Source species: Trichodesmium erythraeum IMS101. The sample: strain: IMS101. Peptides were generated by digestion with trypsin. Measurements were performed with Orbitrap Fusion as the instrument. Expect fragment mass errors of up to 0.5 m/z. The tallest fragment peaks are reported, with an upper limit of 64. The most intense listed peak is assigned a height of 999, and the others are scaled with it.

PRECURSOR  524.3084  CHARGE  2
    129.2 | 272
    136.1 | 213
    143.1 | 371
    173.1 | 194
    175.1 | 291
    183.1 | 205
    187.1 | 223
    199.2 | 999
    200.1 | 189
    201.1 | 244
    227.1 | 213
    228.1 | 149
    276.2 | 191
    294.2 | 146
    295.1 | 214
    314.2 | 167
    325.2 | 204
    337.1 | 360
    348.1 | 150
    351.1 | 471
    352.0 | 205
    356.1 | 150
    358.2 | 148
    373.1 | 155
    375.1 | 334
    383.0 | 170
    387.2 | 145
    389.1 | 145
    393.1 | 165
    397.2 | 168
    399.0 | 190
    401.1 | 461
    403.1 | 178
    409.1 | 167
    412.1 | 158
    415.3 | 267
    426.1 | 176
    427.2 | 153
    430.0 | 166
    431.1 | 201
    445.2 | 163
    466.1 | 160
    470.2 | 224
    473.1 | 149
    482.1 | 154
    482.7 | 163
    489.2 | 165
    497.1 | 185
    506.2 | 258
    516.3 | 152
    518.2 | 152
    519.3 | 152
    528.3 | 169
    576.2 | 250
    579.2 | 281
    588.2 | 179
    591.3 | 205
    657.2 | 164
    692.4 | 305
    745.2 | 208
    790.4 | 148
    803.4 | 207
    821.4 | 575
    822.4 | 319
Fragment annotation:
y2+ 276.2
y3+ 375.1
y5+ 579.2
y6+ 692.4
y7+ 821.4
b2+ 227.1
b3+ 356.1
y3-NH3+ 358.2
y7-H2O+ 803.4
a2+ 199.2
y7+ 13C 822.4
Plausible peptides:
#1 LIELGFVEK | secure
PTMs: none; Chemical formula: C50H82N10O14; Calculated monoisotopic mass: 1046.6012 Da; Precursor error: +1.0 ppm; Matched intensity: 26%; Cleavages seen: 5 of 8; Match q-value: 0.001; Protein match: Uncharacterized protein (Tery_1787, Q114M8); Species: Trichodesmium erythraeum; Neutral mass: 1046.602 Da; Order not fixed by the main ion series: G5-F6, E8-K9